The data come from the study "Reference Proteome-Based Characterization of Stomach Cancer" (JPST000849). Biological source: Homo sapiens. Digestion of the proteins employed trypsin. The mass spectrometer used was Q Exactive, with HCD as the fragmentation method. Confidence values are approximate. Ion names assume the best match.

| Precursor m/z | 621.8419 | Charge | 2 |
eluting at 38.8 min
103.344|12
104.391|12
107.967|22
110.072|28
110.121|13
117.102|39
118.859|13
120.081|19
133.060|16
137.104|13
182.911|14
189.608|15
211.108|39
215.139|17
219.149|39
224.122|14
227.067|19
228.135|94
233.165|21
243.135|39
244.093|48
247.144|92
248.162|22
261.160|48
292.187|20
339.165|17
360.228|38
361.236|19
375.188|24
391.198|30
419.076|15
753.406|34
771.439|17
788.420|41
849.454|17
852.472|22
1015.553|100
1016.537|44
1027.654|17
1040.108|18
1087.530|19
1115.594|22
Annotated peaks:
292.187	y2
753.406	y6
852.472	y7
1015.553	y8
228.135	b2
391.198	b3
788.420	b7
211.108	b2-NH3
110.072	H immonium
Best match: VQYVIQGYHK(+8), very strong
Mods: a heavy SILAC label on K10 | Formula: C52[13C]6H87N13[15N]2O15 | Explained intensity: 33% | Bonds covered: 5 of 9 | Residues whose order the peaks leave open: V1-Q2, I5-G7, H9-K10